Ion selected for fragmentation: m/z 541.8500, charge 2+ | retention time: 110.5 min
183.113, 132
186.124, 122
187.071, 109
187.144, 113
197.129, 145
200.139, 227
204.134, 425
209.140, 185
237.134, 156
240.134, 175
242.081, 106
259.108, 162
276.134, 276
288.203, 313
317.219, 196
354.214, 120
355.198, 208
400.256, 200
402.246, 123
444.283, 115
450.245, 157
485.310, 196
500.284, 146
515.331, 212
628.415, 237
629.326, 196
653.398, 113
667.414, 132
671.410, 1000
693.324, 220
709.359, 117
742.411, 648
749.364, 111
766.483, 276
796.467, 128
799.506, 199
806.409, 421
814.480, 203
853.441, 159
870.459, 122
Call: IGIKPSAVLGK, 99%
Modified residues: none | Explained intensity: 36% | Bonds covered: 6 of 10 | Termini: one end was not made by the enzyme | Residues whose order the peaks leave open: G2-I3, P5-A7, G10-K11
Identified fragments:
186.124: y2-H2O
204.134: y2
317.219: y3
355.198: int. PSAV
400.256: y8(2+)
485.310: y10(2+)
653.398: y7-H2O
667.414: b7
671.410: y7
766.483: b8
799.506: y8

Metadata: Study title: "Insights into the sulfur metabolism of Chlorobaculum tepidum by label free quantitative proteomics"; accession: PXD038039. The specimen is from Chlorobaculum tepidum TLS. Recorded for this sample: material: whole cell lysate; time: 20 hours post incubation. Proteins were proteolysed with trypsin. Precursor fragmentation: HCD.